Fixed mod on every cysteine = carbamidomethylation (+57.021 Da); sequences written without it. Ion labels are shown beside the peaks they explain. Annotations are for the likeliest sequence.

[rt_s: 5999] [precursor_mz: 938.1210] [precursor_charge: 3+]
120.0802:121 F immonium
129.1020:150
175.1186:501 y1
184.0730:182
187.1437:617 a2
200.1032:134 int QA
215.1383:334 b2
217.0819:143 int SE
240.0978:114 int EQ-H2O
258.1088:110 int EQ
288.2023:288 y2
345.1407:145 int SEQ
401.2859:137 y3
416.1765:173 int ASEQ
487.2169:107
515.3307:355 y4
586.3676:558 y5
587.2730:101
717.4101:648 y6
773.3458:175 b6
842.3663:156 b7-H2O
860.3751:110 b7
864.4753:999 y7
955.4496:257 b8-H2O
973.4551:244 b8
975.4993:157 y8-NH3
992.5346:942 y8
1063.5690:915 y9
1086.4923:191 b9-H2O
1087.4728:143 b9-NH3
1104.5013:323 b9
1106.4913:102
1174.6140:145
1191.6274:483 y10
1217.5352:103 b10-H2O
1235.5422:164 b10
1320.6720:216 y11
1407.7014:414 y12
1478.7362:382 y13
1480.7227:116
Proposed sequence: TLEDQWSIMMVASEQAQFMANLIR
How sure: 0.99
Modifications: none | Molecular formula: C122H194N32O38S3 | Theoretical neutral mass: 2811.3394 Da | Error: +0.6 ppm | Bonds covered: 19 of 23 | From protein: Catechol-O-methyltransferase domain containing 1 (comtd1, A0A8C4GUG2) | Position in protein: 59-82 | Precursor neutral mass: 2811.341 Da | Order not fixed by the main ion series: T1-L2, E3-W6

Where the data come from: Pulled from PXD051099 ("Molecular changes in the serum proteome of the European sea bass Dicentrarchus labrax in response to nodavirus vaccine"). The sample was sourced from Dicentrarchus labrax. Sample details: material: blood serum. enzyme=trypsin. Which instrument? Orbitrap Exploris 480.